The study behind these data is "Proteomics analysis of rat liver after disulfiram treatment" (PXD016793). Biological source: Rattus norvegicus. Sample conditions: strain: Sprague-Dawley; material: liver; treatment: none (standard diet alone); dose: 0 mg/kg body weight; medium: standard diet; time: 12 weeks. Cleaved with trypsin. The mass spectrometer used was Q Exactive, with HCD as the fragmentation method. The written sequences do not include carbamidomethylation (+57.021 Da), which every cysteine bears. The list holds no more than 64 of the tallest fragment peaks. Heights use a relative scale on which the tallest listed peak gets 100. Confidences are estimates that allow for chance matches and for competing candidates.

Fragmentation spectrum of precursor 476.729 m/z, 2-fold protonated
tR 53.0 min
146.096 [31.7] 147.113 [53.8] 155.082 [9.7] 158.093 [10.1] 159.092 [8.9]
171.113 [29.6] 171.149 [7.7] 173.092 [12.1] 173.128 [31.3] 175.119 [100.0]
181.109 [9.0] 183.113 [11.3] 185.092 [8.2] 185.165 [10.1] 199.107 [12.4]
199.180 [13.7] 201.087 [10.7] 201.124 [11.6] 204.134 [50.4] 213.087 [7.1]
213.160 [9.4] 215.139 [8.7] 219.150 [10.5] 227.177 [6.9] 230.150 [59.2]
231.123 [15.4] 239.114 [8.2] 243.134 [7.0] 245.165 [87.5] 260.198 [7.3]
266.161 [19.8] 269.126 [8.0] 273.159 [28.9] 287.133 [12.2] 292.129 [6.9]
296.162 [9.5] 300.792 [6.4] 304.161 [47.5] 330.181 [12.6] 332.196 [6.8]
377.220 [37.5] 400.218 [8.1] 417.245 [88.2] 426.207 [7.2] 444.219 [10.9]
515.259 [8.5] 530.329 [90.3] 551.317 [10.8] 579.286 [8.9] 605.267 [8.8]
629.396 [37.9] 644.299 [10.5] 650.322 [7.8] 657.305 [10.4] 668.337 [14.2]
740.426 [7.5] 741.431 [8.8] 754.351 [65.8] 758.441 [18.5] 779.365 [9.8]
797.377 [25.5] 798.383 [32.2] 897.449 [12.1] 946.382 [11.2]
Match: TPPGFYDR 0.95
Modifications: none
Molecular formula: C44H61N11O13
Explained intensity: 18%
Backbone bonds with an ion: 4 of 7
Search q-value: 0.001
Taxon: Rattus norvegicus
Order not shown by the fragments: G4-D7
Marked peaks: 175.12 y1 | 657.31 y5 | 754.35 y6 | 426.21 y7^2+ | 199.11 b2 | 296.16 b3 | 158.09 y1-NH3 | 292.13 y4-NH3^2+ | 171.11 a2
Apparently also in the isolation window: SRAEAETMYQIK, charge 3, m/z 476.24; its peaks: 147.11 y1 | 260.20 y2 | 444.22 b4 | 515.26 b5 | 551.32 y4 | 644.30 b6